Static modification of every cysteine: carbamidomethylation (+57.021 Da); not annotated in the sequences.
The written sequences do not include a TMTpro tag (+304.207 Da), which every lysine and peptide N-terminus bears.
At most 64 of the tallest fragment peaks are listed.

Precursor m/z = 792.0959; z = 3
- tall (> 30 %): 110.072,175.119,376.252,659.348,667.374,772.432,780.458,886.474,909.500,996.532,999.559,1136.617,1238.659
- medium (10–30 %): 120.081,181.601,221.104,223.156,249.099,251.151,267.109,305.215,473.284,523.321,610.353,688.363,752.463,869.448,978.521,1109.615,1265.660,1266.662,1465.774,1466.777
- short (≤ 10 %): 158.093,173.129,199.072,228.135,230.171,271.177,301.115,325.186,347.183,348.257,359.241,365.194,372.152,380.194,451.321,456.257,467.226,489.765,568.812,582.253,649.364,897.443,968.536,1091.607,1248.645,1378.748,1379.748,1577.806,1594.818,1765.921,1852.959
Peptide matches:
1. AFSGLESLEHLNLGENAIR 0.99
Elemental formula: C98[13C]7H169N27[15N]2O33
Calculated mass: 2373.2613 Da
Matched intensity: 91%
Backbone bonds with an ion: 16 of 18
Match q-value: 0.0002
Protein match: Leucine-rich repeats and immunoglobulin-like domains protein 1 (Lrig1, P70193)
Location: 403-421
Taxon: Mus musculus
Measured neutral mass: 2373.266 Da
Residues whose order the peaks leave open: G14-E15, A17-I18
Annotated peaks:
ion	m/z
immonium H	110.072
immonium F	120.081
y1-NH3	158.093
y1	175.119
HL-CO internal	223.156
LN internal	228.135
EH-H2O internal	249.099
HL internal	251.151
EH internal	267.109
y2-NH3	271.177
GEN internal	301.115
intact tag	305.215
a1	348.257
y3	359.241
HLN internal	365.194
GENA internal	372.152
b1	376.252
LEH internal	380.194
y4-NH3	456.257
SLEH internal	467.226
y4	473.284
b2	523.321
y10^2	568.812
b3	610.353
b4-H2O	649.364
y6	659.348
b4	667.374
b10^2	688.363
a5	752.463
y7	772.432
b5	780.458
y8-NH3	869.448
y8	886.474
b6	909.500
a7	968.536
b7-H2O	978.521
b7	996.532
y9	999.559
b8-H2O	1091.607
b8	1109.615
y10	1136.617
b9	1238.659
y11-NH3	1248.645
y11	1265.660
y11 13C	1266.662
y12	1378.748
y12 13C	1379.748
y13	1465.774
y13 13C	1466.777
y14-NH3	1577.806
y14	1594.818

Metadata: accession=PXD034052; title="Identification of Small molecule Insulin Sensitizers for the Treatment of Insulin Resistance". Taxonomy: Mus musculus. Cleavage enzyme: trypsin. Acquisition details: instrument Orbitrap Eclipse, fragmentation HCD.